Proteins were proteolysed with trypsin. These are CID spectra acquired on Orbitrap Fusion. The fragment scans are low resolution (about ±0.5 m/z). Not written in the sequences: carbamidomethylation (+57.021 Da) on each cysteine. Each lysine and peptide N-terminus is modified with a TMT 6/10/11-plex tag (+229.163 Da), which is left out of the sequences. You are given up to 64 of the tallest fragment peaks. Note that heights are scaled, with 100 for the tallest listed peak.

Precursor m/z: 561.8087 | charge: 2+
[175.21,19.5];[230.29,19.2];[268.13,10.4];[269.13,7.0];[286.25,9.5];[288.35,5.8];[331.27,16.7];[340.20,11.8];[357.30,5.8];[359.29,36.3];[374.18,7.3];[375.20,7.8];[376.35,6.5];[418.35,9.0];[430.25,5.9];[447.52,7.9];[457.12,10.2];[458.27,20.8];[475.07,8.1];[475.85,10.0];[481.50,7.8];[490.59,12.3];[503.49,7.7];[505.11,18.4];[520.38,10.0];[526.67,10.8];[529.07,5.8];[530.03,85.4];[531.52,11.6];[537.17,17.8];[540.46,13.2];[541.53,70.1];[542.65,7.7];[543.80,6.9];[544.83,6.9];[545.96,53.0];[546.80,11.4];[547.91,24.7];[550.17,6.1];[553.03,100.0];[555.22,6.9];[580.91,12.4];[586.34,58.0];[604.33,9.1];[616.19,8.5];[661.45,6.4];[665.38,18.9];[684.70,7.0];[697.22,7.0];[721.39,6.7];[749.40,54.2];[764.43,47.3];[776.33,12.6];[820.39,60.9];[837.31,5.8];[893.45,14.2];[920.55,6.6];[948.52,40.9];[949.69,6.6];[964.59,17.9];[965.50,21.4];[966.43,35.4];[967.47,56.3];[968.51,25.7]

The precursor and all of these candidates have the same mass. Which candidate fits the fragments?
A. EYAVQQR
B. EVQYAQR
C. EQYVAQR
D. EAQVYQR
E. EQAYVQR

Candidate B: EVQYAQR. For the b and y ions, the match counts are 6 for A, 12 for B, 7 for C, 6 for D and 6 for E.

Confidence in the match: 0.99
Matched peaks: 175.21 y1+ | 286.25 y2-NH3+ | 331.27 a1+ | 359.29 b1+ | 374.18 y3+ | 430.25 a2+ | 458.27 b2+ | 537.17 y4+ | 553.03 prec-H2O++ | 586.34 b3+ | 665.38 y5+ | 721.39 a4+ | 749.40 b4+ | 764.43 y6+ | 820.39 b5+ | 920.55 a6+ | 948.52 b6+ | 949.69 b6+ M+1